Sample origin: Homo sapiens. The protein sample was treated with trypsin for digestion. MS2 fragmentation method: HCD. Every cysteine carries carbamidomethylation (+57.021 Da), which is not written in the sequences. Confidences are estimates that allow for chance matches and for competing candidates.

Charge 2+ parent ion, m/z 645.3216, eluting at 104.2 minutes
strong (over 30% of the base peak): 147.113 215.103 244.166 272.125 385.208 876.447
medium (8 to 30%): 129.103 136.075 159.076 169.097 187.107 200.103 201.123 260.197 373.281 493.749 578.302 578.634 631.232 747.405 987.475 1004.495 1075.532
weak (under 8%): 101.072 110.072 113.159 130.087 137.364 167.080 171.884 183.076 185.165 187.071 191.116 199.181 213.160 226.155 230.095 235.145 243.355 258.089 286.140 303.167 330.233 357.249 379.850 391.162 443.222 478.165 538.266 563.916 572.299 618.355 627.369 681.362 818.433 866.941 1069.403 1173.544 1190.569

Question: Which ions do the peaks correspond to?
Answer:
101.07  Imm-Q
129.10  y1-18
130.09  y1-17
147.11  y1
159.08  internal DA-28
187.07  internal DA
187.11  a2
200.10  internal AQ
215.10  b2
226.16  y2-18
244.17  y2
286.14  b3
357.25  y3
391.16  internal ENF
493.75  y8-18^2
618.36  y5
747.41  y6
876.45  y7
987.48  y8-17
1004.50  y8
1075.53  y9
1173.54  y10-17
1190.57  y10

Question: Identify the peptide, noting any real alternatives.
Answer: VDAQEENFLPK - very strong, 99%

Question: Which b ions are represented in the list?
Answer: b2 and b3.

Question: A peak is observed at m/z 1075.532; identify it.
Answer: m/z 1075.532 is y9: the last 9 residues (AQEENFLPK), charge 1+.